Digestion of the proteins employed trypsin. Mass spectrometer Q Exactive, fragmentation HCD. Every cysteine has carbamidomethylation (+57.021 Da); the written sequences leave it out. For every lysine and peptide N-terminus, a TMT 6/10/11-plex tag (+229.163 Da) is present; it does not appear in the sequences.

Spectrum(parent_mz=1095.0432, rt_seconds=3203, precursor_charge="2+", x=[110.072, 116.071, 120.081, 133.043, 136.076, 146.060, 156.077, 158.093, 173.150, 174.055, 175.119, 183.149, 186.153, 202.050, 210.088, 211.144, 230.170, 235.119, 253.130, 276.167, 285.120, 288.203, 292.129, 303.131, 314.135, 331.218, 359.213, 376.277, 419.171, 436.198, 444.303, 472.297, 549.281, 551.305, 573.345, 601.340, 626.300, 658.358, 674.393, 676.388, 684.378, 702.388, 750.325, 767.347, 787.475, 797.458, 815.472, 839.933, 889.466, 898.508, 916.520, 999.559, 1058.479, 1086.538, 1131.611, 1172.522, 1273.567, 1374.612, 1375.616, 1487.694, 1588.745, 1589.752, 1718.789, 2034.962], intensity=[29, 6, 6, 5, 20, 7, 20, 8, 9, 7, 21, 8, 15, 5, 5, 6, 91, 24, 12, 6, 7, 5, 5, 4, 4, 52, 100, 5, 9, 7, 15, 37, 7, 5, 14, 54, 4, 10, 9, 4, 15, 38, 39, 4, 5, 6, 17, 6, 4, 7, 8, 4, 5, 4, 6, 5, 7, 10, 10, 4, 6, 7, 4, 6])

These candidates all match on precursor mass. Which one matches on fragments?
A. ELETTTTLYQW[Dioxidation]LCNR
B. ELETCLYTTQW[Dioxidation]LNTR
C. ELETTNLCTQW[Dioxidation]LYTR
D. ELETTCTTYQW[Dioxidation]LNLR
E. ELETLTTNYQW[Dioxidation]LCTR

Selected: E, ELETLTTNYQW[Dioxidation]LCTR.

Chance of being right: 90%
Peak assignments:
* 175.119 = y1
* 276.167 = y2
* 436.198 = y3
* 549.281 = y4
* 767.347 = y5
* 1058.479 = y7
* 1172.522 = y8
* 1273.567 = y9
* 1374.612 = y10
* 1487.694 = y11
* 1588.745 = y12
* 359.213 = b1
* 472.297 = b2
* 601.340 = b3
* 702.388 = b4
* 815.472 = b5
* 916.520 = b6
* 1131.611 = b8
* 158.093 = y1-NH3
* 419.171 = y3-NH3
* 750.325 = y5-NH3
* 684.378 = b4-H2O
* 797.458 = b5-H2O
* 898.508 = b6-H2O
* 999.559 = b7-H2O
* 331.218 = a1
* 444.303 = a2
* 573.345 = a3
* 674.393 = a4
* 787.475 = a5
* 1086.538 = precursor-NH3^2
* 292.129 = internal YQ
* 133.043 = immonium C(cam)
* 136.076 = immonium Y
* 230.170 = whole tag
* 1375.616 = y10+i
* 1589.752 = y12+i